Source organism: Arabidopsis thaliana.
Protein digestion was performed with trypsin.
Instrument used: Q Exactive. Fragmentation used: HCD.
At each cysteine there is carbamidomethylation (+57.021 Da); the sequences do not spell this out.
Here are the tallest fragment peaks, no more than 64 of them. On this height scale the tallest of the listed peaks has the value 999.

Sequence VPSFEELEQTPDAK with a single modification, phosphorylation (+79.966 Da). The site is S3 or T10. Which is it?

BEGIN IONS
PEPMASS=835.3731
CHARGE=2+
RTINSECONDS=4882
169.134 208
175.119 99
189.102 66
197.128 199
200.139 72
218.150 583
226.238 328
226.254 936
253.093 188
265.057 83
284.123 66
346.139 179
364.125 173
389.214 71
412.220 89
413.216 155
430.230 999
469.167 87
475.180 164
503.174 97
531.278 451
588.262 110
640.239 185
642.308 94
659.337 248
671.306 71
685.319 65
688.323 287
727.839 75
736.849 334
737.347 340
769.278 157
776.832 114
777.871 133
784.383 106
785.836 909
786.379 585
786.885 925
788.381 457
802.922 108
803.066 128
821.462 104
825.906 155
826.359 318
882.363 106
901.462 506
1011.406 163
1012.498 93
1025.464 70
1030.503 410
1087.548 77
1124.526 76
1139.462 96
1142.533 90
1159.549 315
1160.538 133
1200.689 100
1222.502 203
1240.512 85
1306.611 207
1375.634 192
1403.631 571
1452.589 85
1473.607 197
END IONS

The site is S3, that is, VPS(ph)FEELEQTPDAK. Putting the modification on S3 matches y5 at 531.278, y7 at 788.381 and y8 at 901.462; putting it on T10 does not.

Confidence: 99%
Peak annotations: y2 (218.150), y4 (430.230), y5 (531.278), y6 (659.337), y7 (788.381), y8 (901.462), y9 (1030.503), y10 (1159.549), y11 (1306.611), y12 (1473.607), y13++ (785.836), b2 (197.128), b3 (364.125), b5 (640.239), b6 (769.278), b7 (882.363), b8 (1011.406), b9 (1139.462), b10 (1240.512), b12 (1452.589), y2-H2O (200.139), y4-H2O (412.220), y6-NH3 (642.308), y9-H2O (1012.498), y12-H3PO4 (1375.634), y12-H3PO4++ (688.323), y13-H3PO4++ (736.849), y13-H2O++ (776.832), b4-H3PO4 (413.216), b6-H3PO4 (671.306), b7-H3PO4 (784.383), b10-H3PO4 (1142.533), b10-H2O (1222.502), a2 (169.134), prec-H3PO4++ (786.379), prec-H2O++ (826.359), internal-PS(ph) (265.057), internal-PDA (284.123), y13-H3PO4++ isotope (737.347), prec-H3PO4++ isotope (786.885)